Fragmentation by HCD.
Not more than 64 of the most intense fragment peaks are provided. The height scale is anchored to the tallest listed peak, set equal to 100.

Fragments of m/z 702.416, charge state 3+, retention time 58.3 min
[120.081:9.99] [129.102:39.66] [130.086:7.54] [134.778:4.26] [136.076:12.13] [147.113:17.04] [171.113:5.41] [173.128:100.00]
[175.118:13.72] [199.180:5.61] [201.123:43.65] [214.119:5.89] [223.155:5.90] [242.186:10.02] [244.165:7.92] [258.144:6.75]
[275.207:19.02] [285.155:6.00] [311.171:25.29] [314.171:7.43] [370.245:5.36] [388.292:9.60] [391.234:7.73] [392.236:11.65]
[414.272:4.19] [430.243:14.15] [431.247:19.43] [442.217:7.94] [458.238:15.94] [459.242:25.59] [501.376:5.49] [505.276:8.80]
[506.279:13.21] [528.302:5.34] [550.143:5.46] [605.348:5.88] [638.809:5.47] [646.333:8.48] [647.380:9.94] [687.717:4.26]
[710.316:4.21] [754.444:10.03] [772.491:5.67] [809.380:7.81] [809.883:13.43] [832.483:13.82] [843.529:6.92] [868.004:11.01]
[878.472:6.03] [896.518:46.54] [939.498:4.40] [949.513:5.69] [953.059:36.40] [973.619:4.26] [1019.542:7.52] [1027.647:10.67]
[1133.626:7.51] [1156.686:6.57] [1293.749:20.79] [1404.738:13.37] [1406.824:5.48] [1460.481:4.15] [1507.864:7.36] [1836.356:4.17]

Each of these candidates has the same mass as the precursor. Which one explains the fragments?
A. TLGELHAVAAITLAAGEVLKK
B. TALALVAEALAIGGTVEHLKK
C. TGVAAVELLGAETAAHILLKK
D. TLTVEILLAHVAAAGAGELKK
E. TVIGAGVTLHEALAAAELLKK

The answer is E.

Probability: 0.99
Peaks accounted for: {"173.128": "a2", "896.518": "y18^2", "201.123": "b2", "129.102": "y1-H2O", "953.059": "y19^2", "1293.749": "y12", "275.207": "y2", "147.113": "y1", "832.483": "y16^2", "868.004": "y17^2", "1027.647": "y10", "754.444": "y14^2", "242.186": "LK internal", "647.380": "y12^2", "388.292": "y3", "130.086": "y1-NH3", "314.171": "EAL internal", "1507.864": "y14", "843.529": "y8", "258.144": "GVT internal", "1156.686": "y11", "285.155": "GAGV internal", "214.119": "AAA internal", "772.491": "y7", "501.376": "y4", "1406.824": "y13", "171.113": "IG internal"}